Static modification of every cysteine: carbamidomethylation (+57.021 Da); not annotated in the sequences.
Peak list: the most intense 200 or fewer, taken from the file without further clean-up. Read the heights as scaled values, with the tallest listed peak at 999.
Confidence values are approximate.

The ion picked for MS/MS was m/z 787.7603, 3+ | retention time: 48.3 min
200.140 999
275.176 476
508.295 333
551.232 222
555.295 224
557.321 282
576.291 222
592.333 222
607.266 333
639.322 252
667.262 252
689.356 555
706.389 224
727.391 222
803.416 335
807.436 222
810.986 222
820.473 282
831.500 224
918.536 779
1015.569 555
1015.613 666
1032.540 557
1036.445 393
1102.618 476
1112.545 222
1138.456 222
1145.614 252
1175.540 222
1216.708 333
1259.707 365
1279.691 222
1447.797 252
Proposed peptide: NITQPHNLNLNSPSSLTALAQK
ID confidence: 0.90
Calculated monoisotopic mass: 2360.2448 Da
Precursor error: +6.0 ppm
Bonds covered: 7 of 21
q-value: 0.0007
Protein match: HopQ (hopQ, Q3KRX0)
Residues: 324-345
Protein's organism: Helicobacter pylori
Neutral mass: 2360.259 Da
Order not fixed by the main ion series: N1-N9, S15-A20, Q21-K22
Interpreted peaks: 200.140 (a2); 918.536 (y9); 1032.540 (b9); 1015.569 (y10); 275.176 (y2); 1102.618 (y11); 508.295 (y10++); 1145.614 (b10); 831.500 (y8); 576.291 (int PHNLN)

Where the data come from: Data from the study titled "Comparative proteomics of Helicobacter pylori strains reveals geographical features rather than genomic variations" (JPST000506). Sample conditions: organism: Helicobacter pylori. Digestion enzyme: trypsin.